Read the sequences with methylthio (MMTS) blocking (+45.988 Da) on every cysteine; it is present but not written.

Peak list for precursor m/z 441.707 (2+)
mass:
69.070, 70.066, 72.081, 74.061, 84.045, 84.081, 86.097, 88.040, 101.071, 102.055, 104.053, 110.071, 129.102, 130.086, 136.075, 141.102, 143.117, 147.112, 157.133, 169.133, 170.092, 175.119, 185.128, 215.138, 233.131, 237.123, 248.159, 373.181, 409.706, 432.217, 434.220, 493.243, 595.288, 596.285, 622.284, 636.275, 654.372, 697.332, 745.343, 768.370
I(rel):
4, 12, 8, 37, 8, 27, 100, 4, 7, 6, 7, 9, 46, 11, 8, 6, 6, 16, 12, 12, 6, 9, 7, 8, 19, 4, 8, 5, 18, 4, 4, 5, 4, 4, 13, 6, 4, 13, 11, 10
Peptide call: M[Oxidation]IENMTK
Assignment confidence: confident, 99%
Mods: oxidation on M1
Intensity explained: 63%
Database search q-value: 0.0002
Neutral mass: 881.399 Da
Assignments: 147.112 y1, 248.159 y2, 493.243 y4, 622.284 y5, 129.102 y1-H2O, 130.086 y1-NH3, 233.131 a2, 409.706 precursor-CH4SO 2+, 74.061 T immonium, 84.045 E-H2O immonium, 84.081 K-NH3 immonium, 86.097 L/I immonium, 102.055 E immonium, 104.053 M immonium

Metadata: Origin (species): Saccharomyces cerevisiae. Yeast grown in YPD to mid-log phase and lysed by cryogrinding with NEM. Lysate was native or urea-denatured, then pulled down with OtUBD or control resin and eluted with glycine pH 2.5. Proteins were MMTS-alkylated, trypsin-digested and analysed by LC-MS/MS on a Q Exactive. Protease: trypsin. Instrument: Q Exactive.